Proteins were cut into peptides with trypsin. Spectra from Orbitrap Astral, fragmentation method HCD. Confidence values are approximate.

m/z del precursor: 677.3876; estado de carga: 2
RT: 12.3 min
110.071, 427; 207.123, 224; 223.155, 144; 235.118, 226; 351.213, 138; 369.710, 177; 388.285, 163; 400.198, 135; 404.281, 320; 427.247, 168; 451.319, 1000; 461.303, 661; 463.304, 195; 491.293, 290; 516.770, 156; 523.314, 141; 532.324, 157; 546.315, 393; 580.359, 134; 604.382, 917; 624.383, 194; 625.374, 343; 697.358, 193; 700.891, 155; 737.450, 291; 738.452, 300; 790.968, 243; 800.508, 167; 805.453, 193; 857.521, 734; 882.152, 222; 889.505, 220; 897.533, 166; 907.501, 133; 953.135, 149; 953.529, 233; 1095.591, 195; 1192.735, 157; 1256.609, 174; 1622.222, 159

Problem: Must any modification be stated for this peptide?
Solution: Yes, the peptide has a TMTpro tag on the N-terminus.

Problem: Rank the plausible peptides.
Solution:
* (+304.21)-WLPVGPHIM (99%)

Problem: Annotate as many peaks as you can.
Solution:
- 400.198: y3
- 491.293: b1
- 604.382: b2
- 800.508: b4
- 857.521: b5
- 546.315: b7²⁺
- 463.304: a1
- 110.071: Imm-H